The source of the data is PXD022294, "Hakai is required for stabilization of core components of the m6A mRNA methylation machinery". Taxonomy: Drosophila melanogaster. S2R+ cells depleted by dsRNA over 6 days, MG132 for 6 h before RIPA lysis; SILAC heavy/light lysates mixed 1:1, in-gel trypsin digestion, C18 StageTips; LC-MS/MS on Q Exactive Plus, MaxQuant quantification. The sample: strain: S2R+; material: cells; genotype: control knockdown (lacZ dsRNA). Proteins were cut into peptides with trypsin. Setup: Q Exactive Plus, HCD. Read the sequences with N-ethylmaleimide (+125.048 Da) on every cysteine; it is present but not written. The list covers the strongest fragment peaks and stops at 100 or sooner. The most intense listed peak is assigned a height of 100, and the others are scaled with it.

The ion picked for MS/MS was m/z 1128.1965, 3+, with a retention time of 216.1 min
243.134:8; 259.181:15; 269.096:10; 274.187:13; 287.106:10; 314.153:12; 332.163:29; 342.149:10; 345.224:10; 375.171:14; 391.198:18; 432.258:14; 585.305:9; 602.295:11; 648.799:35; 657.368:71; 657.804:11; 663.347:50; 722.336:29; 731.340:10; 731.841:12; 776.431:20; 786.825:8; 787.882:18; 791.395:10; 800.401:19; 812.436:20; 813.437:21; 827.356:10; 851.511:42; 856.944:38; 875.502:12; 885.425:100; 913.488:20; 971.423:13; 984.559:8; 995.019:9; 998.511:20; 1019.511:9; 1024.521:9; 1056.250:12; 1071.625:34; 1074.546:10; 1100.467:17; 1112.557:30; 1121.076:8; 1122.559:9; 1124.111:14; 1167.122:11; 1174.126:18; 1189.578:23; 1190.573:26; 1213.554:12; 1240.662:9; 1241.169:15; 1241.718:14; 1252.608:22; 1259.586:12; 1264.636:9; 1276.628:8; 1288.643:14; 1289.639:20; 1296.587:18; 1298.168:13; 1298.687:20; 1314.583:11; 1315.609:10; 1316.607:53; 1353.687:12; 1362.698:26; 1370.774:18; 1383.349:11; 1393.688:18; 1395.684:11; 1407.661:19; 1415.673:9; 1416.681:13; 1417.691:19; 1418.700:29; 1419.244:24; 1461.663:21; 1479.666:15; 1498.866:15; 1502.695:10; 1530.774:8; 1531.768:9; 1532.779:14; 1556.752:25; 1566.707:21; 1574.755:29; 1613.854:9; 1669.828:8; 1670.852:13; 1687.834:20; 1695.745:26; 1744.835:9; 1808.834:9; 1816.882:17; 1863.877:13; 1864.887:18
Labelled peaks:
ion	m/z
y2 +VR	274.187
y3 +A	345.224
y4 +S	432.258
y6 +PQ	657.368
y7 +C	885.425
y8 +I	998.511
y9 +N	1112.557
y10 +M[Oxidation]	1259.586
y11 +G	1316.607
y12 +Y	1479.666
y13 +S	1566.707
y14 +E	1695.745
y15 +I	1808.834
b7	971.423
b8 +E	1100.467
b9 +L	1213.554
b10++ +T	657.804
b11 +F	1461.663
b11++	731.340
b12 +L	1574.755
b12++	787.882
b13 +I	1687.834
b14 +E	1816.882
y11-CH4SO	1252.608
y12-CH4SO	1415.673
y15-CH4SO	1744.835
b10-H2O	1296.587
b10-H2O++	648.799
b11-H2O++	722.336
b12-H2O	1556.752
b13-H2O	1669.828
internal M[Oxidation]NI	375.171
b11++ isotope	731.841
y12-CH4SO isotope	1416.681
y12-CH4SO 2nd isotope	1417.691
y12-CH4SO 3rd isotope	1418.700
Matches: {"QRTECLDELTFLIESYGM[Oxidation]NICPQSAVR": 0.99}
Modified residues: oxidation on M18 | Formula: C145H228N38O49S3 | Theoretical neutral mass: 3381.5680 Da | Mass error: -0.1 ppm | Matched intensity: 45% | Backbone bonds with an ion: 18 of 26 | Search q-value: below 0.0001 | Measured neutral mass: 3381.568 Da | Order taken from the database: Q1-D7, P22-Q23, V26-R27